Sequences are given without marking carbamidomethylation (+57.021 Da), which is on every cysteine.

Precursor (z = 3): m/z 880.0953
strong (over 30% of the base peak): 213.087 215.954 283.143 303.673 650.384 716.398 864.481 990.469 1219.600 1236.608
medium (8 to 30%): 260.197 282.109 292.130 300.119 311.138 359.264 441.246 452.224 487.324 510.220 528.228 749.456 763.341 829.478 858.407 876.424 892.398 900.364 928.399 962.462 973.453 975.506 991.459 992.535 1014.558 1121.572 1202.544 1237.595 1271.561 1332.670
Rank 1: YFVEHSLNPDSLDEQDVYQVIK
ID confidence: 99%
Elemental formula: C119H176N28O40
Explained intensity: 63%
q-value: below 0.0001
Protein match: Heat-inducible transcription repressor HrcA (hrcA, O06940)
Residues whose order the peaks leave open: Y1-F2, V3-S6, P9-D10, S11-L12, I21-K22
Interpreted peaks: 260.197 is y2; 359.264 is y3; 487.324 is y4; 650.384 is y5; 749.456 is y6; 864.481 is y7; 992.535 is y8; 1121.572 is y9; 1236.608 is y10; 311.138 is b2; 763.341 is b6; 876.424 is b7; 990.469 is b8; 1202.544 is b10; 975.506 is y8-NH3; 1332.670 is y11-NH3; 858.407 is b7-H2O; 1271.561 is b11-H2O; 283.143 is a2; 213.087 is int. PD; 282.109 is int. PDS-H2O; 292.130 is int. YQ; 300.119 is int. PDS; 452.224 is int. HSLN; 528.228 is int. PDSLD

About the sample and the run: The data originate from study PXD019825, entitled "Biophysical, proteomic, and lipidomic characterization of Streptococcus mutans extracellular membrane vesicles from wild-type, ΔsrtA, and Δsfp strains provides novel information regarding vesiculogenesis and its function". Origin (species): Streptococcus mutans serotype C. Sample conditions: material: cytoplasmic membrane; medium: Terleckyj defined medium; genotype: wild type. Proteolytic enzyme: trypsin. MS instrument: Q Exactive HF.